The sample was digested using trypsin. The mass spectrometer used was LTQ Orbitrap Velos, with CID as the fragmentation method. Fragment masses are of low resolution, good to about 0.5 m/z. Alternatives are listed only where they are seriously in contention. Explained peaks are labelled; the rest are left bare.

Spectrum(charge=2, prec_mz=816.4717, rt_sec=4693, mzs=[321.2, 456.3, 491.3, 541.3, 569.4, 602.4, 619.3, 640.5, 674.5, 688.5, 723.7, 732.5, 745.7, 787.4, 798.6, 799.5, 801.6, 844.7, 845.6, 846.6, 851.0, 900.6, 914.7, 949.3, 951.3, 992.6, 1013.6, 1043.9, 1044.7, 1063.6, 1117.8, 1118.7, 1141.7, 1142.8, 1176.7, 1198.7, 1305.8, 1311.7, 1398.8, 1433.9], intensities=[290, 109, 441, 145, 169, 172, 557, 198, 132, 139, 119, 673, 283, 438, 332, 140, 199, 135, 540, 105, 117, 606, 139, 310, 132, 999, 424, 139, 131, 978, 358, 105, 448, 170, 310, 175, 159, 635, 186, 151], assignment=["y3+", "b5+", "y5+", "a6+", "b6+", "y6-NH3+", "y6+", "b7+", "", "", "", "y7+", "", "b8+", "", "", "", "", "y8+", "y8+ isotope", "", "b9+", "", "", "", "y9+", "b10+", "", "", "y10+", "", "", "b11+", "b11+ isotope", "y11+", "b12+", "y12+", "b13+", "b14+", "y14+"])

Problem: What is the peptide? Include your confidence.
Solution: {"VVGAEIAFLIQGLSSK": "99%"}

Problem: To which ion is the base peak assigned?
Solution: The ion y9+ accounts for m/z 992.6: the last 9 residues (FLIQGLSSK), charge 1+.

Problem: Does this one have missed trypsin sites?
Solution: No site was missed.

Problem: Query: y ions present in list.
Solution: y3, y5, y6, y7, y8, y9, y10, y11, y12 and y14.